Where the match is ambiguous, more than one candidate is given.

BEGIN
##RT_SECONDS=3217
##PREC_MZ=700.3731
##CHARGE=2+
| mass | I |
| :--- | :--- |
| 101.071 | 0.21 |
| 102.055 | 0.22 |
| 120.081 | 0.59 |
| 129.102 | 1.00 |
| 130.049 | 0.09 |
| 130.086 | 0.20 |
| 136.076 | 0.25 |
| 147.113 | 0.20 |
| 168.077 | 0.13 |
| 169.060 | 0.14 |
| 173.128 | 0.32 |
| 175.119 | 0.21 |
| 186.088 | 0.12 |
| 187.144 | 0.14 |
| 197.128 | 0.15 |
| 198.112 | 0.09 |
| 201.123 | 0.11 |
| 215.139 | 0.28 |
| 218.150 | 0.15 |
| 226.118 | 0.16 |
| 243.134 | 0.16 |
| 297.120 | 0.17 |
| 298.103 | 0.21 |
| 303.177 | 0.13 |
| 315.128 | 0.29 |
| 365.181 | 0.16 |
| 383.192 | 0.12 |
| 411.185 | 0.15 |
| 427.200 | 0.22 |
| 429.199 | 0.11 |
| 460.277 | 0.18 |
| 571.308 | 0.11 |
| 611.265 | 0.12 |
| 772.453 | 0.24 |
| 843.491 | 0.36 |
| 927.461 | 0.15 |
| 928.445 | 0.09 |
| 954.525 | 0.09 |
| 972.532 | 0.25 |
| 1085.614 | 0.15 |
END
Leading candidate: QGELEAALQK(glut)AK - 90%
Molecular formula: C60H102N16O22
Mass error: -2.7 ppm
Backbone bonds with an ion: 8 of 11
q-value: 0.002
Ions assigned:
101.07 a1
102.06 immonium E
129.10 y1-H2O
130.09 y1-NH3
147.11 y1
168.08 b2-H2O
169.06 b2-NH3
186.09 b2
201.12 y2-NH3
215.14 internal EL-CO
218.15 y2
243.13 internal EL
297.12 b3-H2O
298.10 b3-NH3
315.13 b3
411.19 b4-NH3
429.20 internal GELE
460.28 y3
571.31 y4-NH3
611.27 b6-NH3
772.45 y6
843.49 y7
954.53 y8-H2O
972.53 y8
1085.61 y9

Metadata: The sample was sourced from Mus musculus. Conditions of this sample: strain: Fh1-/- clone 1 cell line; material: cells; genotype: Fh1 knockout; time: 48 hours culture; extract: RIME immunoprecipitation, on-bead tryptic digest. Digestion of the proteins employed trypsin. Fragmentation was carried out by HCD, with Q Exactive HF as the instrument.